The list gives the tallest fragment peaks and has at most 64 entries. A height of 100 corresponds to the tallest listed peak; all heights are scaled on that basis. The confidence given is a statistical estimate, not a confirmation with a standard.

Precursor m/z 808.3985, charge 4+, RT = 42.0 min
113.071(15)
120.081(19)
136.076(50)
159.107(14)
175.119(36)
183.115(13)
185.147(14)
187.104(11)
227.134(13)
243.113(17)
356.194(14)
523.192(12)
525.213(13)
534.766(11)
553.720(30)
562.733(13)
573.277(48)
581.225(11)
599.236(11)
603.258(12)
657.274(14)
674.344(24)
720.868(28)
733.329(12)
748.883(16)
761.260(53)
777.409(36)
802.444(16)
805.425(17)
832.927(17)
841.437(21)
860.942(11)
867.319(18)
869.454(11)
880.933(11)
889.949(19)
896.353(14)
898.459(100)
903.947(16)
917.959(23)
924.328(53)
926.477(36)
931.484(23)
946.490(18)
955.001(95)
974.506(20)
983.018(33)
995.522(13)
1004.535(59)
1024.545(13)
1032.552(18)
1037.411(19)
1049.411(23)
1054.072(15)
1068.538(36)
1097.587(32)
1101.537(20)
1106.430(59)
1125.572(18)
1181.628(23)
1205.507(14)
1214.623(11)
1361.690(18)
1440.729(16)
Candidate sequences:
* M(+57.02)PC(+57.02)AEDYLSVVLNQLC(+57.02)VLHEKTPVSDR, very low, 25%
* (+57.02)-MPC(+57.02)AEDYLSVVLNQLC(+57.02)VLHEKTPVSDR, very low, 20%
* MPC(+57.02)AE(+57.02)DYLSVVLNQLC(+57.02)VLHEKTPVSDR, very low, 15%
* MPC(+57.02)AED(+57.02)YLSVVLNQLC(+57.02)VLHEKTPVSDR, very low, 10%
Same sequence; the site is what is uncertain.
Observed mass: 3229.565 Da
Explained peaks for the leading candidate:
- 175.12: y(1)+ +R
- 674.34: y(6)+
- 802.44: y(7)+ +K
- 931.48: y(8)+ +E
- 1068.54: y(9)+ +H
- 1181.63: y(10)+ +L
- 1440.73: y(12)+ +C(+57.02)V
- 720.87: y(12)++
- 777.41: y(13)++ +L
- 841.44: y(14)++ +Q
- 898.46: y(15)++ +N
- 955.00: y(16)++ +L
- 1004.54: y(17)++ +V
- 1054.07: y(18)++ +V
- 1097.59: y(19)++ +S
- 761.26: b(6)+
- 924.33: b(7)+ +Y
- 1037.41: b(8)+ +L
- 832.93: y(14)-NH3++
- 889.95: y(15)-NH3++
- 946.49: y(16)-NH3++
- 995.52: y(17)-H2O++
- 1106.43: b(9)-H2O+
- 1205.51: b(10)-H2O+
- 356.19: int(LNQ)
- 136.08: immonium Y

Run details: In terms of species, the sample is from Homo sapiens. Digestion of the proteins employed trypsin. Measurements were performed with Orbitrap Exploris 480 as the instrument.